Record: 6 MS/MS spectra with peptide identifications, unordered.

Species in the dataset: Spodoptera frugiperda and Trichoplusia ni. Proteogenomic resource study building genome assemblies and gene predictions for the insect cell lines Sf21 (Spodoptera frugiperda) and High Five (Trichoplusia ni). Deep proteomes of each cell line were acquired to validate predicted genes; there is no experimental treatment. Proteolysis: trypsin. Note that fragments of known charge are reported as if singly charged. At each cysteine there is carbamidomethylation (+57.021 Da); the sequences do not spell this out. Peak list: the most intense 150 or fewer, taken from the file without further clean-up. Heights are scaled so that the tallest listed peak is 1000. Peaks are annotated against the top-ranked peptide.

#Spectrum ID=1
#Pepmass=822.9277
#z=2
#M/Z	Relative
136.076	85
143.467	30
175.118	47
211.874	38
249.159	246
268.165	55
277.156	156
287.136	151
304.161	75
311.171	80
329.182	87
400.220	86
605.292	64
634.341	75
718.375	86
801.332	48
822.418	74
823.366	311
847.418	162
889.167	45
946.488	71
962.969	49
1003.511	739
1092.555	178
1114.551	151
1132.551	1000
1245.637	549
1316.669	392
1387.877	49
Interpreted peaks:
y1+ +R	175.118
y2+ +E	304.161
y5+ +TAE	605.292
y6+ +L	718.375
y7+ +E	847.418
y8+ +V	946.488
y9+ +G	1003.511
y10+ +E	1132.551
y11+ +L	1245.637
y12+ +A	1316.669
b3+ +LSQ	329.182
b4+ +A	400.220
y2-NH3+	287.136
y10-H2O+	1114.551
b3-H2O+	311.171
Ranking:
  LSQALEGVELTAEER, probability 99%
Chemical formula: C69H117N19O27; Theoretical neutral mass: 1643.8366 Da; Error: +2.6 ppm; Backbone bonds with an ion: 10 of 14; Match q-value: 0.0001; Protein: Uncharacterized protein LOC113494867 (LOC113494867, A0A7E5VLV0)

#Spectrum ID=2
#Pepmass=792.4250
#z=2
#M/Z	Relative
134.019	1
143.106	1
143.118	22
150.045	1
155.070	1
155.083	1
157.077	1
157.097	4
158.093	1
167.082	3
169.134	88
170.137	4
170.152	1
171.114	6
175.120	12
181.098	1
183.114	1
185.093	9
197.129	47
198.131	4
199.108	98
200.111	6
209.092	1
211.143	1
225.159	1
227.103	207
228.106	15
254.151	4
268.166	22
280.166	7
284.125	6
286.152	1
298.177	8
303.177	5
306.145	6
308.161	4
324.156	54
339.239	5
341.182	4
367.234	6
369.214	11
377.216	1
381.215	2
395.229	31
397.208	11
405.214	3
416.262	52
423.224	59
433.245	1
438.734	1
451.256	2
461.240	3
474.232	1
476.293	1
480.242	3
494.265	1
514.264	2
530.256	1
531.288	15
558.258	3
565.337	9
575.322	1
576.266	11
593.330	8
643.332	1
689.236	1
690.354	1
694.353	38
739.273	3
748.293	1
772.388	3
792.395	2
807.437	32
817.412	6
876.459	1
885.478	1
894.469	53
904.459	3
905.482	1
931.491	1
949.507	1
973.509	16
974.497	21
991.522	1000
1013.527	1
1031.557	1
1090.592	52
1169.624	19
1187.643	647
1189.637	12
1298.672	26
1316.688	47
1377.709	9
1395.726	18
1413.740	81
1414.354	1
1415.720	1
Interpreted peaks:
y1+ +R	175.120
y2+ +Q	303.177
y3+ +L	416.262
y4+ +D	531.288
y5+ +Y	694.353
y6+ +L	807.437
y7+ +S	894.469
y8+ +P	991.522
y9+ +V	1090.592
y10+ +P	1187.643
y11+ +E	1316.688
y12+ +P	1413.740
b2+ +GL	171.114
b3+ +P	268.166
b4+ +E	397.208
b5+ +P	494.265
b6+ +V	593.330
y1-NH3+	158.093
y2-NH3+	286.152
y4-NH3+	514.264
y7-H2O+	876.459
y7-H2O++	438.734
y8-H2O+	973.509
y8-NH3+	974.497
y10-H2O+	1169.624
y11-H2O+	1298.672
y12-H2O+	1395.726
b6-H2O+	575.322
a2+	143.118
a4+	369.214
a6+	565.337
internal-PS-CO	157.097
internal-PS-H2O	167.082
internal-PV-CO	169.134
internal-PS	185.093
internal-PV	197.129
internal-PE-CO	199.108
internal-PE-H2O	209.092
internal-LP	211.143
internal-PE	227.103
internal-PSL-H2O	280.166
internal-PSL	298.177
internal-PEP-H2O	306.145
internal-PEP	324.156
internal-PVPS	381.215
internal-PEPV	423.224
internal-PSLY	461.240
internal-PSLYD	576.266
internal-PV-CO isotope	170.137
internal-PV isotope	198.131
internal-PE-CO isotope	200.111
internal-PE isotope	228.106
Ranking:
  GLPEPVPSLYDLQR, probability 99%
Chemical formula: C72H114N18O22; Theoretical neutral mass: 1582.8355 Da; Error: -0.0 ppm; Backbone bonds with an ion: 12 of 13; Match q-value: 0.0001; Protein: UDP-glucuronosyltransferase 2B31-like (LOC113498708, A0A7E5W285)

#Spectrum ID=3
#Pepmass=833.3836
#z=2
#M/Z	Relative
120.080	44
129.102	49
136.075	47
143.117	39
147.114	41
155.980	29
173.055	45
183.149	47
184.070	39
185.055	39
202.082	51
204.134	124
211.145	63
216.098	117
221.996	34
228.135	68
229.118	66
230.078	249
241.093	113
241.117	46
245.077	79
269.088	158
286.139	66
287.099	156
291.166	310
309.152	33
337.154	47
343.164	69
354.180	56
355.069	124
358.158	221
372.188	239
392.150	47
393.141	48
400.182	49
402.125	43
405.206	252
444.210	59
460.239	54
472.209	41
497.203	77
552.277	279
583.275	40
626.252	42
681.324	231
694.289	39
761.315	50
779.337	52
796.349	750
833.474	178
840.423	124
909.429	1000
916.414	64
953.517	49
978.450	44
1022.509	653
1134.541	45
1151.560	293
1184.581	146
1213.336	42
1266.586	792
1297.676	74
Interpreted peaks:
y1+ +K	147.114
y2+ +G	204.134
y3+ +S	291.166
y4+ +N	405.206
y5+ +F	552.277
y6+ +E	681.324
y7+ +D	796.349
y8+ +I	909.429
y9+ +L	1022.509
y10+ +E	1151.560
y11+ +D	1266.586
b2+ +GD	173.055
b3+ +G	230.078
b4+ +G	287.099
b5+ +L	400.182
y1-H2O+	129.102
y10-NH3+	1134.541
b4-H2O+	269.088
b6-H2O+	497.203
a3+	202.082
a5+	372.188
internal-GGL	228.135
internal-LD	229.118
internal-DE	245.077
internal-GLD	286.139
internal-DGGL	343.164
internal-LDE	358.158
immonium F	120.080
Ranking:
  GDGGLDELIDEFNSGK, probability 99%
Chemical formula: C70H108N18O29; Theoretical neutral mass: 1664.7530 Da; Error: -0.2 ppm; Backbone bonds with an ion: 14 of 15; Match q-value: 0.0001

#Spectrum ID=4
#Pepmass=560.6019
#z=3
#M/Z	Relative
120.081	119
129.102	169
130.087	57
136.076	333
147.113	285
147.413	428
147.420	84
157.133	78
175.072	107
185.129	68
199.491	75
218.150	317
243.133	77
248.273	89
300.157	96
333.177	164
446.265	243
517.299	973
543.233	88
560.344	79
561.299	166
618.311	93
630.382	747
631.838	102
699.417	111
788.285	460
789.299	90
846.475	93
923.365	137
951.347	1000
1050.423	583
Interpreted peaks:
y1+ +K	147.113
y2+ +A	218.150
y3+ +D	333.177
y4+ +L	446.265
y5+ +A	517.299
y6+ +I	630.382
b7+	788.285
b8+ +Y	951.347
b9+ +V	1050.423
y1-H2O+	129.102
y1-NH3+	130.087
a2+	175.072
internal-IA-CO	157.133
internal-IA	185.129
internal-ALD	300.157
immonium F	120.081
immonium Y	136.076
Ranking:
  DSFEHGDYVIALDAK, probability 99%
Chemical formula: C75H110N18O26; Theoretical neutral mass: 1678.7839 Da; Error: +0.0 ppm; Backbone bonds with an ion: 8 of 14; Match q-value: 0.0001; Protein: Uncharacterized protein LOC113496580 isoform X1 (LOC113496580, A0A7E5VTH2)

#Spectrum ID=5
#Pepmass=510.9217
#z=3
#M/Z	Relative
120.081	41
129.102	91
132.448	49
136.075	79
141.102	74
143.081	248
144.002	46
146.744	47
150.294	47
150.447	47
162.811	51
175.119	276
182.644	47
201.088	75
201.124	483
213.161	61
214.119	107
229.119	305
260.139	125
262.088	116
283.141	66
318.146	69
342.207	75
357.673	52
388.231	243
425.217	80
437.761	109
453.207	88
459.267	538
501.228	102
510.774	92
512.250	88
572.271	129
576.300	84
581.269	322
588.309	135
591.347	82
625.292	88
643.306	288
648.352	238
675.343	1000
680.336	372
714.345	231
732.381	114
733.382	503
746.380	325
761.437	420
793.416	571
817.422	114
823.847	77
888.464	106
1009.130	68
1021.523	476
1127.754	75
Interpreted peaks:
y1+ +R	175.119
y4+ +AAA	388.231
y5+ +A	459.267
y6+ +E	588.309
y7+ +S	675.343
y8+ +A	746.380
y9+ +A	817.422
y10+ +A	888.464
b2+ +AA	143.081
b3+ +A	214.119
b6+ +ESA	501.228
b7+ +A	572.271
b8+ +A	643.306
b9+ +A	714.345
b8-H2O+	625.292
internal-AE	201.088
Ranking:
  AAAESAAAAAASEAAAAR, probability 99%
Chemical formula: C61H103N21O25; Theoretical neutral mass: 1529.7434 Da; Error: -0.1 ppm; Backbone bonds with an ion: 12 of 17; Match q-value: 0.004; Protein: Unconventional myosin-XVIIIa isoform X1 (LOC113493528, A0A7E5VGE2)

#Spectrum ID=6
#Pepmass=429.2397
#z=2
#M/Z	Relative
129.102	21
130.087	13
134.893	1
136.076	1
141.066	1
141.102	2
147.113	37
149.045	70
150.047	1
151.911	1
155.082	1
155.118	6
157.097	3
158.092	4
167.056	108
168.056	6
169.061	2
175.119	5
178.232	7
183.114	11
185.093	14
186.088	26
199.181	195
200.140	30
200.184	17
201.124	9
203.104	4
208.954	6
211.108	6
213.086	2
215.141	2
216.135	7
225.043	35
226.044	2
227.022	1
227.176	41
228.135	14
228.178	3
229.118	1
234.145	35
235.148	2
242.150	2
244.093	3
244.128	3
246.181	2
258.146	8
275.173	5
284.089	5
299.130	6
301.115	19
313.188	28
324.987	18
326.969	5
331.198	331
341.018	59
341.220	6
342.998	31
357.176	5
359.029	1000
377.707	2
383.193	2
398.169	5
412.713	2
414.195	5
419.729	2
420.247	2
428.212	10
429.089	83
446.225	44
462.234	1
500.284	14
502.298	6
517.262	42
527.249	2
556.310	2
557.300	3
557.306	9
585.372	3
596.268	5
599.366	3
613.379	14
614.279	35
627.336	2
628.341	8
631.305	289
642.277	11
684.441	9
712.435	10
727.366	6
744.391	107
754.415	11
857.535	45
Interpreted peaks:
y1+ +K	147.113
y2+ +S	234.145
y3+ +P	331.198
y4+ +D	446.225
y5+ +A	517.262
y6+ +N	631.305
y7+ +L	744.391
b2+ +LL	227.176
b3+ +N	341.220
y1-H2O+	129.102
y1-NH3+	130.087
y2-H2O+	216.135
y3-H2O+	313.188
y4-H2O+	428.212
y6-NH3+	614.279
y7-NH3+	727.366
a2+	199.181
internal-PS-CO	157.097
internal-NA-CO	158.092
internal-PS	185.093
internal-NA	186.088
internal-LN-CO	200.140
internal-DP	213.086
internal-LN	228.135
internal-NAD	301.115
internal-NADP	398.169
a2+ isotope	200.184
b2+ isotope	228.178
y2+ isotope	235.148
Ranking:
  LLNADPSK, probability 99%
Chemical formula: C37H64N10O13; Theoretical neutral mass: 856.4654 Da; Error: -0.7 ppm; Backbone bonds with an ion: 7 of 7; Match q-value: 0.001; Protein: RNA-splicing ligase RtcB homolog (LOC113508025, A0A7E5X325)